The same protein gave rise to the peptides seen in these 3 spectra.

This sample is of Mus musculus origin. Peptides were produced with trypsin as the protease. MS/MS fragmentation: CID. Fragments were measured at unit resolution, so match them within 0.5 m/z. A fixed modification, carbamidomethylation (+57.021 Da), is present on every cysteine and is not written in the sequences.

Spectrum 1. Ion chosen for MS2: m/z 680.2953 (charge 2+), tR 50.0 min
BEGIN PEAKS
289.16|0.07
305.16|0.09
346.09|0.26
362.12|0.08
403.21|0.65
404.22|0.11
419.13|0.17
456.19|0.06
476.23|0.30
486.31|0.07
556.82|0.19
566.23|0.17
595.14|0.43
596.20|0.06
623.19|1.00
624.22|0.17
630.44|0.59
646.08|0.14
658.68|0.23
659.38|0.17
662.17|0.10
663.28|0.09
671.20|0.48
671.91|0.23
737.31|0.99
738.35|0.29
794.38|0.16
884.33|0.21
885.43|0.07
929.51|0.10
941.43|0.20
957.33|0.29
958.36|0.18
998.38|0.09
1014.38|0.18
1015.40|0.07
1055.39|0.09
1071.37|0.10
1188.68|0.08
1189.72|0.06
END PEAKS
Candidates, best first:
* (carb)-GFGGGGFGGGYGGGGR [0.90]
Matched peaks: 289.16 y_3, 346.09 y_4, 403.21 y_5, 566.23 y_6, 737.31 y_9, 884.33 y_10, 941.43 y_11, 998.38 y_12, 1055.39 y_13, 556.82 y_14 2+, 630.44 y_15 2+, 305.16 b_3, 362.12 b_4, 419.13 b_5, 476.23 b_6, 794.38 b_10, 957.33 b_11, 1014.38 b_12, 1071.37 b_13, 662.17 b_8-H2O, 595.14 a_7, 623.19 b_7 or y_7, 671.20 parent-H2O 2+, 404.22 y_5 M+1, 738.35 y_9 M+1, 885.43 y_10 M+1, 958.36 b_11 M+1, 1015.40 b_12 M+1

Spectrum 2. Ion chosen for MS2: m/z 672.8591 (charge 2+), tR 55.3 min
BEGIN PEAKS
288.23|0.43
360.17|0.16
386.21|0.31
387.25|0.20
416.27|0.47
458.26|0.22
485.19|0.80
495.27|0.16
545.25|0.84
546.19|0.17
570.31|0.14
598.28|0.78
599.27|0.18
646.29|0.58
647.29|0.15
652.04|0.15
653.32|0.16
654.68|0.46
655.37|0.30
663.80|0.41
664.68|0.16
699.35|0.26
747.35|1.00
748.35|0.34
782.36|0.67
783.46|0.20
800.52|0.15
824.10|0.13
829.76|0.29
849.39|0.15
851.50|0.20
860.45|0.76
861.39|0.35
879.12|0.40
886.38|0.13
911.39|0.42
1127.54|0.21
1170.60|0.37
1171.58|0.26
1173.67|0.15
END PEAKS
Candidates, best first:
* (carb)-QVDVLTTEQLR [0.90]
Matched peaks: 288.23 y_2, 416.27 y_3, 545.25 y_4, 646.29 y_5, 747.35 y_6, 860.45 y_7, 1173.67 y_10, 386.21 b_3, 485.19 b_4, 598.28 b_5, 699.35 b_6, 800.52 b_7, 1170.60 b_10, 782.36 b_7-H2O, 911.39 b_8-H2O, 570.31 a_5, 663.80 parent-H2O 2+, 546.19 y_4 M+1, 599.27 b_5 M+1, 647.29 y_5 M+1, 748.35 y_6 M+1, 783.46 b_7-H2O M+1, 861.39 y_7 M+1, 1171.58 b_10 M+1

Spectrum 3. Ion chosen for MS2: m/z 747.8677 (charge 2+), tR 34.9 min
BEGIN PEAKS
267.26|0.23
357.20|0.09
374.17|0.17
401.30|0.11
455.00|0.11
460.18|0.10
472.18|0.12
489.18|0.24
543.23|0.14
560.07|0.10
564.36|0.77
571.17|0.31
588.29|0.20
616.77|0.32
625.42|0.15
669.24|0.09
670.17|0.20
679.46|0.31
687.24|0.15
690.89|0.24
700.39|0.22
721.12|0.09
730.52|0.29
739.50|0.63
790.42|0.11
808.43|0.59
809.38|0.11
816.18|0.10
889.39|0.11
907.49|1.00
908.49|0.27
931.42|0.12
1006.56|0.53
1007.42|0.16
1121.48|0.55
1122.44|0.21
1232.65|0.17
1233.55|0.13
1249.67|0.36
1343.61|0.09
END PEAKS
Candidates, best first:
* NMQDVVEDYK(+6)NK(+6) [0.99]
Matched peaks: 267.26 y_2, 401.30 y_3, 564.36 y_4, 679.46 y_5, 808.43 y_6, 907.49 y_7, 1006.56 y_8, 1121.48 y_9, 1249.67 y_10, 625.42 y_10 2+, 690.89 y_11 2+, 374.17 b_3, 489.18 b_4, 588.29 b_5, 687.24 b_6, 931.42 b_8, 790.42 y_6-H2O, 889.39 y_7-H2O, 1232.65 y_10-NH3, 357.20 b_3-NH3, 472.18 b_4-NH3, 571.17 b_5-NH3, 669.24 b_6-H2O, 809.38 y_6 M+1, 908.49 y_7 M+1, 1007.42 y_8 M+1, 1122.44 y_9 M+1, 1233.55 y_10-NH3 M+1

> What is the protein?
Keratin, type II cytoskeletal 1b (Krt77, Q6IFZ6).

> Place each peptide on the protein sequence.
GFGGGGFGGGYGGGGR (100-115), QVDVLTTEQLR (228-238), NMQDVVEDYKNK (245-256).

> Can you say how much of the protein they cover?
Coverage: 39 of 572 residues, 7%.